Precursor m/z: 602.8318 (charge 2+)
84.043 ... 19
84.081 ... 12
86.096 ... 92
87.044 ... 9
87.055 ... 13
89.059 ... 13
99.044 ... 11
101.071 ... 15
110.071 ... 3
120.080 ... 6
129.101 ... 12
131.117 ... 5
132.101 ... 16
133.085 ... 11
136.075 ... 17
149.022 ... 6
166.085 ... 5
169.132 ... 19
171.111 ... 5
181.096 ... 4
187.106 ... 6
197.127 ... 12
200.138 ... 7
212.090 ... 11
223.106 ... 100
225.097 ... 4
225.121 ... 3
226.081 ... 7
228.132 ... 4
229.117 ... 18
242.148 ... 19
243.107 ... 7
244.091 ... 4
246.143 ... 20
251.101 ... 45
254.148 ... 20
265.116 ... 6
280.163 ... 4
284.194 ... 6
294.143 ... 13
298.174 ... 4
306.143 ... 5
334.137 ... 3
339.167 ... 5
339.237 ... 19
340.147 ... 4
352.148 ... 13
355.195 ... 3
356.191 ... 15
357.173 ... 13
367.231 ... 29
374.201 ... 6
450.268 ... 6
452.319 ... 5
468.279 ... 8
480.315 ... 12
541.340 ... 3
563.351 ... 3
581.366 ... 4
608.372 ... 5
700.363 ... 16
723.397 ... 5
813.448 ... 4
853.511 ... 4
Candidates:
1. SYTPVGLIQNL, secure, 99%
Modified residues: none | Elemental formula: C55H89N13O17 | Calculated mass: 1203.6499 Da | Bonds covered: 5 of 10 | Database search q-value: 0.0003
Annotation: 84.043 is immonium Q-NH3, 86.096 is immonium L/I, 87.055 is immonium N, 101.071 is immonium Q, 132.101 is y(1), 136.075 is immonium Y, 169.132 is internal PV-CO, 171.111 is internal GL, 197.127 is internal PV, 223.106 is a(2), 228.132 is y(2)-H2O, 229.117 is y(2)-NH3, 242.148 is internal IQ, 243.107 is internal QN, 246.143 is y(2), 251.101 is b(2), 254.148 is internal PVG, 265.116 is internal YT, 280.163 is internal TPV-H2O, 284.194 is internal GLI, 298.174 is internal TPV, 334.137 is b(3)-H2O, 352.148 is b(3), 355.195 is internal TPVG, 356.191 is y(3)-H2O, 357.173 is y(3)-NH3, 367.231 is internal PVGL, 374.201 is y(3), 480.315 is internal PVGLI, 608.372 is internal PVGLIQ, 700.363 is b(7)-H2O, 813.448 is b(8)-H2O, 853.511 is y(8)

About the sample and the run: The biological source of the sample is Homo sapiens. Enzyme field: none; sample not digested. Spectra from Q Exactive.